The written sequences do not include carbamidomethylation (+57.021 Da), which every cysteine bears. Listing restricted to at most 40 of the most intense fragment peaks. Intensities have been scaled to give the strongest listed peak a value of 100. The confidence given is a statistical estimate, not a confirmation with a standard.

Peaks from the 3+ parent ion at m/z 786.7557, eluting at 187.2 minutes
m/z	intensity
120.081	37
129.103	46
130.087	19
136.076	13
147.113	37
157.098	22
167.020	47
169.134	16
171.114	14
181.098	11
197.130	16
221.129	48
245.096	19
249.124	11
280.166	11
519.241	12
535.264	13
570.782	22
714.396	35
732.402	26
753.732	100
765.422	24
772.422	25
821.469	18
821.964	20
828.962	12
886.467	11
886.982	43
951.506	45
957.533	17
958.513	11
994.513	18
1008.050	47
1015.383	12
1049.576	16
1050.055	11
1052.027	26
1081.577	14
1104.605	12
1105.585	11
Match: VPM(+15.99)LEMTLPGLRTSGIEQLEK
Match confidence: 90%
Modifications: oxidation on M3; Molecular formula: C102H176N26O33S2; Calculated monoisotopic mass: 2357.2335 Da; Bonds covered: 8 of 20; Source protein: Sulfotransferase 1B1 (SULT1B1, O43704); Location: 79-99; Species: Homo sapiens; Residues the ladder does not order: T7-L8, P9-E20
Explained peaks: 147.11 -> y1 | 714.40 -> y13^2 | 821.47 -> y15^2 | 886.98 -> y16^2 | 951.51 -> y17^2 | 1008.05 -> y18^2 | 1081.58 -> y19^2 | 753.73 -> y20^3 | 197.13 -> b2 | 129.10 -> y1-18 | 130.09 -> y1-17 | 886.47 -> y8-17 | 280.17 -> b3-64 | 169.13 -> a2 | 765.42 -> p-64^3 | 821.96 -> y15^2 M+1

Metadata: Sample source (organism): Homo sapiens. The protease here was trypsin. Fragmentation by HCD.